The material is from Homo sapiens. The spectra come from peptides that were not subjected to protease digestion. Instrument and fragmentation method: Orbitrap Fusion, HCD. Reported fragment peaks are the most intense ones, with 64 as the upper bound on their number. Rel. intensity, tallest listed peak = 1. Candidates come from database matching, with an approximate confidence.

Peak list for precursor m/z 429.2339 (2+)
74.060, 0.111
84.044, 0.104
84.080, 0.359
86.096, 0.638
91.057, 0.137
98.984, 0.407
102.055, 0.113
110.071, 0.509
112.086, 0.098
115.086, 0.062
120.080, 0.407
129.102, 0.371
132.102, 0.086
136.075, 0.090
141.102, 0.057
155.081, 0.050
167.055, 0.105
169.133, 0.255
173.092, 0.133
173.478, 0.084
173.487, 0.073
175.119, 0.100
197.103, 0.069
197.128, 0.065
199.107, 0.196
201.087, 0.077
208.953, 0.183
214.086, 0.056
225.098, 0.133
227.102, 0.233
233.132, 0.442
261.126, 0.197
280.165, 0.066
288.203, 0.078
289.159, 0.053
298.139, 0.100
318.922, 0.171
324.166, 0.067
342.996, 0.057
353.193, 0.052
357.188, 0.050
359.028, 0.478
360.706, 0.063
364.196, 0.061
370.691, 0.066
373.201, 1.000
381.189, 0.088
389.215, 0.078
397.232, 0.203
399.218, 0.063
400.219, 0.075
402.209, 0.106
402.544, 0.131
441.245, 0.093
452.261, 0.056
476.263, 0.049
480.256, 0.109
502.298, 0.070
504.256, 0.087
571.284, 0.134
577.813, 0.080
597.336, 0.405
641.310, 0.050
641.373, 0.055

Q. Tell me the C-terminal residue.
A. Valine, symbol V.

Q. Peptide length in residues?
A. Residue count: 8.

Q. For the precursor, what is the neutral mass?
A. Take the m/z, subtract 1.00728, multiply what remains by 2, and you get 856.453 Da.

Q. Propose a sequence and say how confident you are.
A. M[Oxidation]LGVSHVV (prob. 0.90)

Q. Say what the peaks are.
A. imm(L/I) 86.10, imm(H) 110.07, b2-64 197.13, a2 233.13, b2 261.13, int(VSH) 324.17, b7^2 370.69, int(GVSH) 381.19, p-64^2 397.23, y4 441.25, y6 597.34, b6 641.31

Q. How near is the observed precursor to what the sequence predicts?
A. The calculated m/z equals 429.2311; accordingly, the error equals +6.5 ppm.

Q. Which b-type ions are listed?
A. b2, b6 and b7.